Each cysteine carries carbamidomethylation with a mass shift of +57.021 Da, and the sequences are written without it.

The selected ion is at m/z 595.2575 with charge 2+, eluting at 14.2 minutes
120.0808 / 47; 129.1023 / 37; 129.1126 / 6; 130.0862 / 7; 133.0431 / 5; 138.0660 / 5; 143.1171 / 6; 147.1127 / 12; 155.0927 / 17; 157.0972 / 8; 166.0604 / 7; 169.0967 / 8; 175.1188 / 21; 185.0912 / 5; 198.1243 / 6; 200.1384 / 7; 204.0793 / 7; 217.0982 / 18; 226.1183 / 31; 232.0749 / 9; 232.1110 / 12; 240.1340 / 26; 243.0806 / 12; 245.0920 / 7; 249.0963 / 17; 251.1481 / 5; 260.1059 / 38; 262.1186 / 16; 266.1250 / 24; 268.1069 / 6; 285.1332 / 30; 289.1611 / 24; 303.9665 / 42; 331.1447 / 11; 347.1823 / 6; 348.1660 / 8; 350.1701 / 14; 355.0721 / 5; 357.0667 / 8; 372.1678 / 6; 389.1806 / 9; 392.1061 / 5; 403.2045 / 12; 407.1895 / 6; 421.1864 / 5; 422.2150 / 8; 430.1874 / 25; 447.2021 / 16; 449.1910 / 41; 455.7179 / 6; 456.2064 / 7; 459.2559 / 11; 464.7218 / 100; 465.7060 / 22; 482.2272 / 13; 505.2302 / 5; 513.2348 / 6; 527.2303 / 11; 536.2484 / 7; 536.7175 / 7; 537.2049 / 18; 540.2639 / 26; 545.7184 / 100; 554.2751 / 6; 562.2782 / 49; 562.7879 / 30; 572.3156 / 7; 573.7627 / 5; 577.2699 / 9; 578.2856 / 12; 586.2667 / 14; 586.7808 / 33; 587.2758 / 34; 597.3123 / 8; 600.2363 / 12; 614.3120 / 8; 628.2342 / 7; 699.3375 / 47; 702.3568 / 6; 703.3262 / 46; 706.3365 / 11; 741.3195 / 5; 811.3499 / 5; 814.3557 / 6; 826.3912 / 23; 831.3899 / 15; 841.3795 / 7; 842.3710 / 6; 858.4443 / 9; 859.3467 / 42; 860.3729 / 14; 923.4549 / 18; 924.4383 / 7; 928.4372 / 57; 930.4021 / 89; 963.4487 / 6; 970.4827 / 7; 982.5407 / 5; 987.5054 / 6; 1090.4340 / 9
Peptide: VCACHLCGGR, 99%
Monoisotopic mass: 1188.4951 Da
Precursor error: +4.5 ppm
Intensity explained: 32%
Protein match: E3 ubiquitin-protein ligase UHRF1 (UHRF1, Q96T88)
Protein positions: 315-324
Order taken from the database: none
Matched peaks:
129.1126 → imm(R)
133.0431 → imm(C(cam))
175.1188 → y1
232.1110 → a2
260.1059 → b2
289.1611 → y3
331.1447 → b3
350.1701 → y6++
392.1061 → int CAC
430.1874 → y7++
449.1910 → y4
465.7060 → y8++
537.2049 → y9-NH3++
545.7184 → y9++
562.2782 → y5
600.2363 → a5
628.2342 → b5
699.3375 → y6
741.3195 → b6
930.4021 → y8
1090.4340 → y9

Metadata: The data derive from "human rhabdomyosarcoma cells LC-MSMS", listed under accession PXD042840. Source organism: Homo sapiens. The proteins underwent trypsin digestion. Acquired on Q Exactive HF with HCD.